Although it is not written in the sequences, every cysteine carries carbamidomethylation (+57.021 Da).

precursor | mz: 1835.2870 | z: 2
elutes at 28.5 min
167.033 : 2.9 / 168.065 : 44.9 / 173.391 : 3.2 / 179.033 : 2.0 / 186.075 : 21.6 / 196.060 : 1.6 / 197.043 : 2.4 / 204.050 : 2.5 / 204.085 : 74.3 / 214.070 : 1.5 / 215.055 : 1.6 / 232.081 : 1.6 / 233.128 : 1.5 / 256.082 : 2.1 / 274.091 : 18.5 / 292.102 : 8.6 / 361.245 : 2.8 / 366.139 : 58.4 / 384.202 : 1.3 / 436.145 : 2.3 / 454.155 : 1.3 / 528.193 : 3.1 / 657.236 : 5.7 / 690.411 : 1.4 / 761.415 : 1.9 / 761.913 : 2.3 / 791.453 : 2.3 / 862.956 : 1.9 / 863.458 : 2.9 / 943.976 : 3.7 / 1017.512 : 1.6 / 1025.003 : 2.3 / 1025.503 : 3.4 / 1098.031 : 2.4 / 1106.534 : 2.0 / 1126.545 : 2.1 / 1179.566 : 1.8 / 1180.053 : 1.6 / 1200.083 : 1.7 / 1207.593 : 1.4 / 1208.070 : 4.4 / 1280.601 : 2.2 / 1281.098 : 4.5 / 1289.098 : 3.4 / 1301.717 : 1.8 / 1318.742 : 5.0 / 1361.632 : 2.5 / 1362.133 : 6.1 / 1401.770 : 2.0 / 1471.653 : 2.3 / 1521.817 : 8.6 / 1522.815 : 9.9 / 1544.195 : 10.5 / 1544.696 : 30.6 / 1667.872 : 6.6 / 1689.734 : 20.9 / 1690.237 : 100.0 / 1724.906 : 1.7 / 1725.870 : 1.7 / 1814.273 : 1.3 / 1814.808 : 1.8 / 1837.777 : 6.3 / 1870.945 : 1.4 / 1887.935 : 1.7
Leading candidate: KWN(+2350.83)VTSLETLK
Probability: 0.90
Calculated monoisotopic mass: 3668.5596 Da
Precursor error: -0.0 ppm
Backbone bonds with an ion: 3 of 10
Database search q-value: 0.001
Protein: Mesothelin (MSLN, Q13421)
Protein positions: 386-396
Species: Homo sapiens
Precursor neutral mass: 3668.559 Da
Labelled peaks:
167.033 : 2.9 [unassigned] / 168.065 : 44.9 [HexNAc-2H2O oxonium] / 173.391 : 3.2 [unassigned] / 179.033 : 2.0 [unassigned] / 186.075 : 21.6 [HexNAc-H2O oxonium] / 196.060 : 1.6 [unassigned] / 197.043 : 2.4 [unassigned] / 204.050 : 2.5 [unassigned] / 204.085 : 74.3 [HexNAc oxonium] / 214.070 : 1.5 [unassigned] / 215.055 : 1.6 [unassigned] / 232.081 : 1.6 [unassigned] / 233.128 : 1.5 [unassigned] / 256.082 : 2.1 [unassigned] / 274.091 : 18.5 [NeuAc-H2O oxonium] / 292.102 : 8.6 [NeuAc oxonium] / 361.245 : 2.8 [y3] / 366.139 : 58.4 [HexHexNAc oxonium] / 384.202 : 1.3 [unassigned] / 436.145 : 2.3 [unassigned] / 454.155 : 1.3 [unassigned] / 528.193 : 3.1 [Hex2HexNAc oxonium] / 657.236 : 5.7 [HexHexNAcNeuAc oxonium] / 690.411 : 1.4 [y6] / 761.415 : 1.9 [Y1(2+)] / 761.913 : 2.3 [Y1(2+)+i] / 791.453 : 2.3 [y7] / 862.956 : 1.9 [Y2(2+)] / 863.458 : 2.9 [Y2(2+)+i] / 943.976 : 3.7 [Y3(2+)] / 1017.512 : 1.6 [unassigned] / 1025.003 : 2.3 [Y4(2+)] / 1025.503 : 3.4 [Y4(2+)+i] / 1098.031 : 2.4 [unassigned] / 1106.534 : 2.0 [unassigned] / 1126.545 : 2.1 [unassigned] / 1179.566 : 1.8 [unassigned] / 1180.053 : 1.6 [unassigned] / 1200.083 : 1.7 [unassigned] / 1207.593 : 1.4 [unassigned] / 1208.070 : 4.4 [unassigned] / 1280.601 : 2.2 [unassigned] / 1281.098 : 4.5 [unassigned] / 1289.098 : 3.4 [unassigned] / 1301.717 : 1.8 [unassigned] / 1318.742 : 5.0 [Y0] / 1361.632 : 2.5 [unassigned] / 1362.133 : 6.1 [unassigned] / 1401.770 : 2.0 [unassigned] / 1471.653 : 2.3 [unassigned] / 1521.817 : 8.6 [Y1] / 1522.815 : 9.9 [Y1+i] / 1544.195 : 10.5 [unassigned] / 1544.696 : 30.6 [unassigned] / 1667.872 : 6.6 [Y1+Fuc] / 1689.734 : 20.9 [unassigned] / 1690.237 : 100.0 [unassigned] / 1724.906 : 1.7 [Y2] / 1725.870 : 1.7 [unassigned] / 1814.273 : 1.3 [unassigned] / 1814.808 : 1.8 [unassigned] / 1837.777 : 6.3 [unassigned] / 1870.945 : 1.4 [Y2+Fuc] / 1887.935 : 1.7 [unassigned]

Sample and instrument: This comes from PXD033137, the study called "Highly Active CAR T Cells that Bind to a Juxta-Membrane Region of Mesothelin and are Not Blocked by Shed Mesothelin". Sample from Homo sapiens. The study maps the protease cleavage sites that release shed mesothelin (MSLN) from cells, to support an antibody and CAR T cells that bind the juxta-membrane region. Shed MSLN was immunoaffinity-purified from patient ascites, fractionated and trypsin-digested to identify its C-terminal ends by LC-MS. Experimental condition: material: ascites; extract: anti-MSLN affinity-purified shed MSLN, trypsin digest; fraction: fraction 4. enzyme=trypsin. What were the spectra measured on? Orbitrap Fusion.